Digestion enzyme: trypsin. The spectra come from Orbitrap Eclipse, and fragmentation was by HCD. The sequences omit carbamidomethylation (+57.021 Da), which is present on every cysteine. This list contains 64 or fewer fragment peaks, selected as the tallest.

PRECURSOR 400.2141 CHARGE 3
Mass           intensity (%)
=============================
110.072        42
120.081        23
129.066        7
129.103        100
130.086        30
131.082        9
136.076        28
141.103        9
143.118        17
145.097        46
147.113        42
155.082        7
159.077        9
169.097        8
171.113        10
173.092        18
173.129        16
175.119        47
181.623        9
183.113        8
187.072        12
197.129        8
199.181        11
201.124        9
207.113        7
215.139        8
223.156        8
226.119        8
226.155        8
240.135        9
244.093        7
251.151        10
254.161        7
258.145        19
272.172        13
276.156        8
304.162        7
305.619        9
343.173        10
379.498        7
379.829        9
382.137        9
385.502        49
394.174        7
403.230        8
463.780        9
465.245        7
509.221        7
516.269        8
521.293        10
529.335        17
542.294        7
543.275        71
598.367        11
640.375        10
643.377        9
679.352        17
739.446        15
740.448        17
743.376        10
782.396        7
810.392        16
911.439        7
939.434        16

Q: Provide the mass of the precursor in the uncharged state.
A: A neutral mass of 1197.620 Da follows from (m/z − 1.00728) × 3.

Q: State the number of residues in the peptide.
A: Residue count: 11.

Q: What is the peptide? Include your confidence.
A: LGERPPAAMEK
Posterior probability: 99%
Could also be: none

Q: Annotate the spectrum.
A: y1-18 129.103 | y1-17 130.086 | a2 143.118 | y1 147.113 | b2 171.113 | int. PAA 240.135 | y2-18 258.145 | y2 276.156 | int. GER 343.173 | y10^2+ 543.275 | y7 743.376

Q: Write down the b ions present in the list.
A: b2.

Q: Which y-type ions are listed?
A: y1, y2, y7 and y10.